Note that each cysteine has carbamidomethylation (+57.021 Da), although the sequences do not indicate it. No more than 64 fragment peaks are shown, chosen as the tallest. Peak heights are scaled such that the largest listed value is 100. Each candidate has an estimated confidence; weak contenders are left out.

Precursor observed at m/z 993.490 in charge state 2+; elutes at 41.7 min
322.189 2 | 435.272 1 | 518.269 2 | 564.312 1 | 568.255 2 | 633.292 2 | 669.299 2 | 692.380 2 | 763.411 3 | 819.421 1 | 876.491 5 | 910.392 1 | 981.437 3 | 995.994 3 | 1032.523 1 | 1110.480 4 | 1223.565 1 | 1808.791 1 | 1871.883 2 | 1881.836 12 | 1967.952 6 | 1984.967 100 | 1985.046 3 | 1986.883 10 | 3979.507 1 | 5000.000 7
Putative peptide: LHAIEQAIEANYDSQQR
Certainty: 0.99
Competing matches: none
Modifications: none
Molecular formula: C84H132N26O30
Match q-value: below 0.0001
Matched peaks:
b(3): 322.189
b(4): 435.272
y(4): 518.269
b(5): 564.312
y(5): 633.292
b(6): 692.380
b(7): 763.411
b(8): 876.491
y(7): 910.392
y(8): 981.437
y(9): 1110.480
y(10): 1223.565

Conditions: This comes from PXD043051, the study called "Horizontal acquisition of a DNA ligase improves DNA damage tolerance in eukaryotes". The sample was taken from Adineta vaga. Conditions of this sample: material: whole animal soluble protein extract. Enzymatic digestion was performed using trypsin. Measurements were performed with timsTOF Pro as the instrument.